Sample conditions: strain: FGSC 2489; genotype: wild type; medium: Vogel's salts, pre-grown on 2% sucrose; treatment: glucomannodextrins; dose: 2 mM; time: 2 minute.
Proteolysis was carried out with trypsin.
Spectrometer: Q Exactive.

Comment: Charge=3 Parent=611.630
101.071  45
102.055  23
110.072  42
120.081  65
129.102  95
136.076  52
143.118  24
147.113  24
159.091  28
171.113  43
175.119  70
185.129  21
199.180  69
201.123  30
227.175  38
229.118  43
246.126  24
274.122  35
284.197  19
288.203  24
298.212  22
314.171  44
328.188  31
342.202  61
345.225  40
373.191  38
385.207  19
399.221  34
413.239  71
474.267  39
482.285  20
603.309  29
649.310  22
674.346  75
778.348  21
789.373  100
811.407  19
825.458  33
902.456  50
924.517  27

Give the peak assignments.
175.119 y1 +R
288.203 y2 +I
345.225 y3 +G
474.267 y4 +E
603.309 y5 +E
674.346 y6 +A
789.373 y7 +D
902.456 y8 +L
274.122 b2 +C(+57.02)L
373.191 b3 +V
246.126 a2
328.188 internal-VLD
399.221 internal-VLDA
102.055 E immonium
159.091 W immonium

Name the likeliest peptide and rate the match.
C(+57.02)LVWEGSVLDAEEGIR
How sure: 99%

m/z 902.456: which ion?
The identity of the m/z 902.456 peak is y8: the last 8 residues (LDAEEGIR), charge 1+.

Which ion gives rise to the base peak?
Ion: y7. m/z: 789.373. Corresponds to the last 7 residues (DAEEGIR), charge 1+.

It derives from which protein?
Citrate synthase, mitochondrial (cit-1, P34085), residues 82 to 97.